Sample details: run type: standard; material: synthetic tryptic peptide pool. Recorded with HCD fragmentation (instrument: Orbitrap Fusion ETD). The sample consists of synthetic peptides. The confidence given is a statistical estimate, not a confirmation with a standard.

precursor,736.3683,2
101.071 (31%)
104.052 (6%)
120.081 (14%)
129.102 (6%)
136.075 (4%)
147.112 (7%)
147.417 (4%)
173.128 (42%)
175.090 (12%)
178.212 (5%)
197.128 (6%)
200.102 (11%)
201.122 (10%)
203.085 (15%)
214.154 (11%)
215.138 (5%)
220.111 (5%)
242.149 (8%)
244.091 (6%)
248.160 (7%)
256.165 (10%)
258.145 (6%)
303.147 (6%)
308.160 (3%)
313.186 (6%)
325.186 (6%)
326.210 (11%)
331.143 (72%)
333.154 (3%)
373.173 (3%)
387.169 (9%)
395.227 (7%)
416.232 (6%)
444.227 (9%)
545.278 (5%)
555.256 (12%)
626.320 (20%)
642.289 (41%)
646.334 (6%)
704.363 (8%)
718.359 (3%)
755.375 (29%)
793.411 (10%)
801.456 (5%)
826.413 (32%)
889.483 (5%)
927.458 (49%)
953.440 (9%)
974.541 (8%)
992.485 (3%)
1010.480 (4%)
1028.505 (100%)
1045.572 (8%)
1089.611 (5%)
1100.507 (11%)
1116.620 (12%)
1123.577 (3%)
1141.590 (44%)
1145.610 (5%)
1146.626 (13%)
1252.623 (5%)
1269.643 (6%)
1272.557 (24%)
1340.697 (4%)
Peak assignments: 101.071 imm. Q, 104.052 imm. M, 120.081 imm. F, 129.102 y1-H2O, 147.112 y1, 173.128 internal-IS-CO, 175.090 a2, 197.128 internal-IT-H2O, 200.102 internal-AQ, 201.122 internal-IS, 203.085 b2, 214.154 internal-QI-CO, 215.138 internal-IT, 242.149 internal-QI, 248.160 y2, 303.147 a3, 313.186 internal-AQI, 331.143 b3, 395.227 y3, 416.232 a4, 444.227 b4, 545.278 b5, 555.256 y4, 626.320 y11-H2O++, 642.289 y5, 755.375 y6, 826.413 y7, 927.458 y8, 1028.505 y9, 1123.577 y10-H2O, 1141.590 y10, 1252.623 y11-NH3, 1269.643 y11, 1340.697 y12
Match: MAQITTAISC(cam)FTK
Match probability: 0.99
Formula: C63H106N16O20S2; Calculated mass: 1470.7211 Da; Precursor error: +0.7 ppm; Share of listed intensity explained: 75%; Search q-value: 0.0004; Peptide ends: one end was not made by the enzyme